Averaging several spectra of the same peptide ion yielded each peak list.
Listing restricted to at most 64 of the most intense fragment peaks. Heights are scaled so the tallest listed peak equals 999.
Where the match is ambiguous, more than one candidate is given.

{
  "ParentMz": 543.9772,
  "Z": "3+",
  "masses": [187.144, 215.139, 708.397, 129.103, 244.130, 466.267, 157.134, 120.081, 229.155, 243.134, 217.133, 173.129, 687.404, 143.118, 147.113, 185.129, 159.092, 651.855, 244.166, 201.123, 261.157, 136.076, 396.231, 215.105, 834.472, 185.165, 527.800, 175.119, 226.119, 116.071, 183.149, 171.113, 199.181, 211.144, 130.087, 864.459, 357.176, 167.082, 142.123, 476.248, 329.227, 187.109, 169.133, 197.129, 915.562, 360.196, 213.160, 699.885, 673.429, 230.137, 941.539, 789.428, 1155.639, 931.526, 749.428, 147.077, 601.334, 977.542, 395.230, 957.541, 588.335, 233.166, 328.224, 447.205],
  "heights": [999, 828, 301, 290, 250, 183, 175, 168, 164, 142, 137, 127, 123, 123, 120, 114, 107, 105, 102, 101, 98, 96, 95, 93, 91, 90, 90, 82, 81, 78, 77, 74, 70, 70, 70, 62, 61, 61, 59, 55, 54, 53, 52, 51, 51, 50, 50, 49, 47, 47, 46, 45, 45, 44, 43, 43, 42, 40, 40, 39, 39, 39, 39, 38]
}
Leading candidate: TIITDLREIVTNNK, probability 90%
Modifications: none
Formula: C70H124N20O24
Matched intensity: 52%
Cleavages seen: 6 of 13
Explained peaks:
129.10,y1-H2O
130.09,y1-NH3
147.11,y1
173.13,int VT-CO
185.17,int IV-CO
187.14,a2
197.13,b2-H2O
201.12,int VT
213.16,int IV
215.14,b2
243.13,int EI
244.13,y2-NH3
261.16,y2
328.22,b3
476.25,y4
601.33,y10(2+)
651.86,y11(2+)
699.89,y12-NH3(2+)
708.40,y12(2+)

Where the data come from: The sample comes from Escherichia coli. How were the ions fragmented? By HCD.